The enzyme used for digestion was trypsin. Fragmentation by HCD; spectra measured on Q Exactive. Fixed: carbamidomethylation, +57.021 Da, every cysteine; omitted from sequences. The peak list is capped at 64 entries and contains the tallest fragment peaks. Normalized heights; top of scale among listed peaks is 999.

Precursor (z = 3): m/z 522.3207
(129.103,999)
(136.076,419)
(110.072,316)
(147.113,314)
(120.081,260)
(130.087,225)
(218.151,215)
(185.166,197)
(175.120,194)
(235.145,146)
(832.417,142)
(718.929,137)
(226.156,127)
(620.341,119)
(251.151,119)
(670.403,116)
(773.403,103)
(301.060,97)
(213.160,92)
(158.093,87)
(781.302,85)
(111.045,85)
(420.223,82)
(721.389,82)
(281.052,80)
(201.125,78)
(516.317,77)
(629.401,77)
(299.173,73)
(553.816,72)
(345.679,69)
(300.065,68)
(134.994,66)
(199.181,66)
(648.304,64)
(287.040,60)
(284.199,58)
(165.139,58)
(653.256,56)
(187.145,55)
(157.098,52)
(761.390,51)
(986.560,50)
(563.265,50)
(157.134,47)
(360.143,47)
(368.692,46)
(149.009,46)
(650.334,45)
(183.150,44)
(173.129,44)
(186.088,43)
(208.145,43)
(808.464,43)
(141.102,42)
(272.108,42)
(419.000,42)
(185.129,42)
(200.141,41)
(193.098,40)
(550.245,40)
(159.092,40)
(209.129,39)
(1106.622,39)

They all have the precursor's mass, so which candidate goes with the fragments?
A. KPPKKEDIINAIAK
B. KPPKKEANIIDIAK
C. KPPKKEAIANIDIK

(A)

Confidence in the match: firm
Ions assigned: 129.103 -> y1-H2O+; 130.087 -> y1-NH3+; 147.113 -> y1+; 200.141 -> y2-H2O+; 201.125 -> y2-NH3+; 208.145 -> b2-H2O+; 209.129 -> b2-NH3+; 218.151 -> y2+; 226.156 -> b2+; 299.173 -> INA internal; 516.317 -> y5+; 629.401 -> y6+; 670.403 -> y12++; 718.929 -> y13++; 986.560 -> y9+